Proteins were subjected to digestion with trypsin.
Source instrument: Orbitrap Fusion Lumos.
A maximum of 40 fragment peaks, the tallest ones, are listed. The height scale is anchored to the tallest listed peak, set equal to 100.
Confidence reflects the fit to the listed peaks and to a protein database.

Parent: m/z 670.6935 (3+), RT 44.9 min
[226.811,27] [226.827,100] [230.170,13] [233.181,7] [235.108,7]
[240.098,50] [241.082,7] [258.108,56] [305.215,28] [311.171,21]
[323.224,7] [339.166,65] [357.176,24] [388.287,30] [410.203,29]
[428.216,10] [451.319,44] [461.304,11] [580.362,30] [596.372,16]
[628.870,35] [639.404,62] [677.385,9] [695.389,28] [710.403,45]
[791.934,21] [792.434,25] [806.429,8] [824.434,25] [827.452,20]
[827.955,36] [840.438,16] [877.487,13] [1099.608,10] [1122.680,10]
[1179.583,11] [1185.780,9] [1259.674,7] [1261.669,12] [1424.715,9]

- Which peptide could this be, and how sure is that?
  - EQVAYYK[+304.2071]EDEK[+304.2071] - 0.99

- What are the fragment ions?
  235.108 is AY internal; 240.098 is b2-H2O; 241.082 is b2-NH3; 258.108 is b2; 305.215 is tag ion; 339.166 is b3-H2O; 357.176 is b3; 410.203 is b4-H2O; 428.216 is b4; 451.319 is y1; 580.362 is y2; 596.372 is YK[+304.2071] internal; 628.870 is y5++; 677.385 is y3-H2O; 695.389 is y3; 710.403 is y6++; 791.934 is y7++; 792.434 is y7++ M+1; 824.434 is y4; 827.452 is y8++; 827.955 is y8++ M+1; 840.438 is YK[+304.2071]ED internal

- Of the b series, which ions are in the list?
  b2, b3 and b4.

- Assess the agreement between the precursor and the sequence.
  The calculated m/z is 670.6940, so the error is -0.8 ppm.

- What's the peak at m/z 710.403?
  m/z 710.403 represents y6++, namely the last 6 residues (YKEDEK), charge 2+.

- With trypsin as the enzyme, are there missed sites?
  Yes: after K7 (1 in all).